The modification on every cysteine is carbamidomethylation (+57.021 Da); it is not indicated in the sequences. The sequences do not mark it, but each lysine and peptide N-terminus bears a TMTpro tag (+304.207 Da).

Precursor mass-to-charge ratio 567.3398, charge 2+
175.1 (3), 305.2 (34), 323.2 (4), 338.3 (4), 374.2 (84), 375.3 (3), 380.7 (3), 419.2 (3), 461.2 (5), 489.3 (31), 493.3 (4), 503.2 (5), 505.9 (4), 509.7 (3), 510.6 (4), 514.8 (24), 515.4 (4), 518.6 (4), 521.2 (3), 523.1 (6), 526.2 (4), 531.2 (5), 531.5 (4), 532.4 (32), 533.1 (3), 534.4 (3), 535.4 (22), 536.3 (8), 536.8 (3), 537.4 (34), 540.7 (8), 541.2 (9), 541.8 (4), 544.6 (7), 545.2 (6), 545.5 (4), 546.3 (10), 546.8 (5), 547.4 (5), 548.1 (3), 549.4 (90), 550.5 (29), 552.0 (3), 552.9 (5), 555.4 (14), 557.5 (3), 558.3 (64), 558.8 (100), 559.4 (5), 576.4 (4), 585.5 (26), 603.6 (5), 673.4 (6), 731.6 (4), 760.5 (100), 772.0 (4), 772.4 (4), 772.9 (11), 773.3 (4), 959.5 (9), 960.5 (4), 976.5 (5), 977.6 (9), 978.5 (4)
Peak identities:
y1	175.1
y4	374.2
y4 isotope	375.3
b1	461.2
y5	489.3
b2-NH3	515.4
b2	532.4
precursor-H2O^2+	558.8
y7	673.4
b4	760.5
b7	959.5
b7 isotope	960.5
Matches:
  RALDAAGR [90%]
Modifications: only the fixed ones
Molecular formula: C41[13C]7H85N15[15N]2O14
Monoisotopic mass: 1132.6637 Da
Mass error: +1.1 ppm
Intensity explained: 41%
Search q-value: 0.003
Precursor neutral mass: 1132.665 Da
Residues whose order the peaks leave open: A5-G7

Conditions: The origin of the sample is Streptomyces formicae. Sample details: material: whole-cell biomass; medium: SFM agar; time: 5 days growth. The sample was digested using trypsin. For these measurements the instrument was Orbitrap Eclipse and fragmentation was done by CID. The fragment scans are low resolution (about ±0.5 m/z).